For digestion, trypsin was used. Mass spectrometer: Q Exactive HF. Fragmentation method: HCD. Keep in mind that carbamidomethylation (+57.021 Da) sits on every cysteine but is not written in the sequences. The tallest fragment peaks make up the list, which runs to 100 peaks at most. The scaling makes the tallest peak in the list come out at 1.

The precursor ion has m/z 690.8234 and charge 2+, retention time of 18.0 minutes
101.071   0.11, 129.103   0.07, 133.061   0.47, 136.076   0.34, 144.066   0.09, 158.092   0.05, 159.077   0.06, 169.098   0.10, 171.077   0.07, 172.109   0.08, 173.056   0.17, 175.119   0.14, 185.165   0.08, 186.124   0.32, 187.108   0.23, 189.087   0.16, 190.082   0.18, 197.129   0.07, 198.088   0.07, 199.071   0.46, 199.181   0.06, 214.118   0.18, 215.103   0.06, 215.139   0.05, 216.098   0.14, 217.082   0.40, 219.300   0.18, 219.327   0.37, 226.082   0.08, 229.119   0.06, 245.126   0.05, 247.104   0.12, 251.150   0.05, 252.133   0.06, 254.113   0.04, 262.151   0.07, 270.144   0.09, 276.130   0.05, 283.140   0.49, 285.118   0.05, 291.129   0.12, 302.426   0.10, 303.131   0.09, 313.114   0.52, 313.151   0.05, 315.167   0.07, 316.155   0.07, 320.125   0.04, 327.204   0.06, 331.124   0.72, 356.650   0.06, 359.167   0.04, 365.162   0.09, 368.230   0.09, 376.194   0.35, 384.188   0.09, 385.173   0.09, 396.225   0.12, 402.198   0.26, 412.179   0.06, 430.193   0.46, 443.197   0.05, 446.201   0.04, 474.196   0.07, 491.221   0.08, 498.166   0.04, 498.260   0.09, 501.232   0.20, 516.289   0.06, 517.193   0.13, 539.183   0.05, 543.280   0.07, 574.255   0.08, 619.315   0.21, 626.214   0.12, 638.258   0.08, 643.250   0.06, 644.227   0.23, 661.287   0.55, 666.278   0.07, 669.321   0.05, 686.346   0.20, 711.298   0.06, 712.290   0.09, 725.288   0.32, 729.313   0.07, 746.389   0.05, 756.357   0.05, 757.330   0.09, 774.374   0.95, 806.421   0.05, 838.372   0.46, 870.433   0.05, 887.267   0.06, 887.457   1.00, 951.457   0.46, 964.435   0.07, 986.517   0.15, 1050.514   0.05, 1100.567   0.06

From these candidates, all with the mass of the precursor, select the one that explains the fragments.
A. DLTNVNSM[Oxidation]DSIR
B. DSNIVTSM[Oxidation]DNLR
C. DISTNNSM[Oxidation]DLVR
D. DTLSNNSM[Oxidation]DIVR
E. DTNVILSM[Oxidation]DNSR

Pick E, DTNVILSM[Oxidation]DNSR. Compare the matched b and y ions: 4 for A, 3 for B, 4 for C, 3 for D and 12 for E.

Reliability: high, 99%
Interpreted peaks:
887.457  y8-CH4SO
774.374  y7-CH4SO
331.124  b3
661.287  y6-CH4SO
313.114  b3-H2O
199.071  b2-H2O
838.372  y7
430.193  b4
951.457  y8
217.082  b2
376.194  y3
725.288  y6
402.198  a4
189.087  a2
175.119  y1
303.131  a3
574.255  y5-CH4SO
491.221  y4
638.258  y5
262.151  y2
474.196  y4-NH3
543.280  b5
315.167  int(TNV)
327.204  int(NVI)
412.179  b4-H2O
1100.567  y10-CH4SO
245.126  y2-NH3
158.092  y1-NH3
359.167  y3-NH3